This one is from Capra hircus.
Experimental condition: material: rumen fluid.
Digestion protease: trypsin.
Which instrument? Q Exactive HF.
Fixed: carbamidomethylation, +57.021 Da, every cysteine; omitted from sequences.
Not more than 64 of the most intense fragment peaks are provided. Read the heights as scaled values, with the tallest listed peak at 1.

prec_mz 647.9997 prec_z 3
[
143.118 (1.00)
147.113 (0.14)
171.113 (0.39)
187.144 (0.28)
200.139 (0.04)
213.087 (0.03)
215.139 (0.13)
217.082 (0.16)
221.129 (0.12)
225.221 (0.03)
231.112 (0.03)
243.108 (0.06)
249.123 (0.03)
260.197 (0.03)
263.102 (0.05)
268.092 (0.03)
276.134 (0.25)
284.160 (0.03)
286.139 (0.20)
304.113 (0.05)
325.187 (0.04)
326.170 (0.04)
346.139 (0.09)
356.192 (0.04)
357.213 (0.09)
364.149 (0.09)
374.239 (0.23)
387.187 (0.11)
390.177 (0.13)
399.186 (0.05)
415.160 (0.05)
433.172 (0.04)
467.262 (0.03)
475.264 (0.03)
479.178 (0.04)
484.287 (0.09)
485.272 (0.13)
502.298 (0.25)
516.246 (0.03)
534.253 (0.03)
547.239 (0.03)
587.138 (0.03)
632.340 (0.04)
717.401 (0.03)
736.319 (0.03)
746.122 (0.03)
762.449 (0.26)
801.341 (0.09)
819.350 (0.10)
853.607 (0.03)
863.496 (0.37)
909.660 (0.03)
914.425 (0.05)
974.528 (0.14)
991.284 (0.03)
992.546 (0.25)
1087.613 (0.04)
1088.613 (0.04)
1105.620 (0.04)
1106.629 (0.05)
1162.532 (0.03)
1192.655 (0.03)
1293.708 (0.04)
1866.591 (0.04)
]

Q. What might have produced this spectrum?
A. GLDTFDSTLETIFQNLK, probability 99%

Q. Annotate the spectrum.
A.
143.118  a2
147.113  y1
171.113  b2
187.144  internal-TL-CO
215.139  internal-TL
217.082  internal-DT
221.129  internal-TF-CO
231.112  internal-TF-H2O
243.108  internal-QN
249.123  internal-TF
260.197  y2
263.102  internal-FD
276.134  internal-FQ
286.139  b3
304.113  internal-DST
325.187  y5++
346.139  internal-DTF-H2O
356.192  internal-QNL
357.213  y3-NH3
364.149  internal-DTF
374.239  y3
387.187  b4
390.177  internal-FQN
479.178  internal-DTFD
484.287  y4-H2O
485.272  y4-NH3
502.298  y4
516.246  b5-H2O
534.253  b5
632.340  y5-NH3
736.319  b7
762.449  y6
819.350  b8-H2O
863.496  y7
974.528  y8-H2O
992.546  y8
1087.613  y9-H2O
1088.613  y9-H2O iso1
1105.620  y9
1106.629  y9 iso1
1162.532  b11-H2O
1293.708  y11

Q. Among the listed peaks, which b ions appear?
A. b2, b3, b4, b5 and b7.

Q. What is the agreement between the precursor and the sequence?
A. Error +2.1 ppm vs. calculated m/z 647.9983.

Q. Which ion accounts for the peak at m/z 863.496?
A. mz=863.496; ion=y7; description=the last 7 residues (TIFQNLK), charge 1+

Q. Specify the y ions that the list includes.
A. y1, y2, y3, y4, y5, y6, y7, y8, y9 and y11.